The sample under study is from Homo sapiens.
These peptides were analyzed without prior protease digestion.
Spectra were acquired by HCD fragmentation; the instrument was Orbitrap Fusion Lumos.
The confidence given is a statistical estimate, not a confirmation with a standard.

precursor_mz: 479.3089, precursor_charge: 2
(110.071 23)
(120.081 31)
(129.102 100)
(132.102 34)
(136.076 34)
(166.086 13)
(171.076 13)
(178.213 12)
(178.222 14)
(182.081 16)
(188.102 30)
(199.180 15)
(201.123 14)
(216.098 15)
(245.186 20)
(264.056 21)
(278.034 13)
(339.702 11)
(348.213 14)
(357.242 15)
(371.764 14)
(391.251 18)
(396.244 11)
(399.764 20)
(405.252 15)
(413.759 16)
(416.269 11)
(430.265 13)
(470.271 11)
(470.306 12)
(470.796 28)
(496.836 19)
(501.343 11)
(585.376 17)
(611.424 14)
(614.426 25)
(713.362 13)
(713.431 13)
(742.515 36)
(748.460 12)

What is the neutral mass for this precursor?
956.603 Da, calculated as (m/z − 1.00728) × 2.

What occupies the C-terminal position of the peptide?
L/I = leucine or isoleucine.

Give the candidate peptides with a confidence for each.
#1 NTKIKQLL: confident

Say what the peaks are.
132.102 = y(1), 188.102 = a(2), 216.098 = b(2), 245.186 = y(2), 348.213 = b(6)-H2O²⁺, 371.764 = y(6)²⁺, 405.252 = b(7)-NH3²⁺, 413.759 = b(7)²⁺, 470.306 = parent-H2O²⁺, 470.796 = parent-NH3²⁺, 501.343 = y(4), 585.376 = b(5), 614.426 = y(5), 713.431 = b(6), 742.515 = y(6)

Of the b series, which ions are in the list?
b2, b5, b6 and b7.

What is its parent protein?
GRIP and coiled-coil domain-containing protein 2 (GCC2, Q8IWJ2), residues 1218 to 1225.